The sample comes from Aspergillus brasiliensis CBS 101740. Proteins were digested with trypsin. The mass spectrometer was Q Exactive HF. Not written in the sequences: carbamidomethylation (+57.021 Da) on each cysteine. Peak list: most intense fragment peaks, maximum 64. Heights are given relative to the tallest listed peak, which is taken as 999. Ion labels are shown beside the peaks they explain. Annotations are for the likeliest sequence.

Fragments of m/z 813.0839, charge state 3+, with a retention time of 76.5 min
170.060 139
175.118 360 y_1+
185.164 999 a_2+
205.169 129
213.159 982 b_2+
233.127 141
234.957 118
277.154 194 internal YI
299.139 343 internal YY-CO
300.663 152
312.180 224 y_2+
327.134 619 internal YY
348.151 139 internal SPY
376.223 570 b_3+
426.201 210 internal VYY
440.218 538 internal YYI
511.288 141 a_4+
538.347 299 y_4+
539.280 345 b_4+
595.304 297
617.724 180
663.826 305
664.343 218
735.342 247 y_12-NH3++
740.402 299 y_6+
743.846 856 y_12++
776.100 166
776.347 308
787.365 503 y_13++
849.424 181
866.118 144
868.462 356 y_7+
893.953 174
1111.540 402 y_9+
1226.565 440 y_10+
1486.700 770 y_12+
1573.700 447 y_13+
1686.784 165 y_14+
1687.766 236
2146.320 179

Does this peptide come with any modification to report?
No modification to report.

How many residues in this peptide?
Length: 20 residues.

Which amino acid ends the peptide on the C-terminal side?
Arginine (R).

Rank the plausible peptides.
IVYYIVLSPYDNEQSDLLHR (secure)

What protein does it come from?
PCI domain-containing protein (ASPBRDRAFT_114670, A0A1L9V2S8), residues 294 to 313.

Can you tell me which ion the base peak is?
m/z 185.164 = a_2+; the first 2 residues (IV), charge 1+, minus CO.

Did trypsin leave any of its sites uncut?
There are none.

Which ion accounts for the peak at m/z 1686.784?
Identity of m/z 1686.784: y_14+ - the last 14 residues (LSPYDNEQSDLLHR), charge 1+.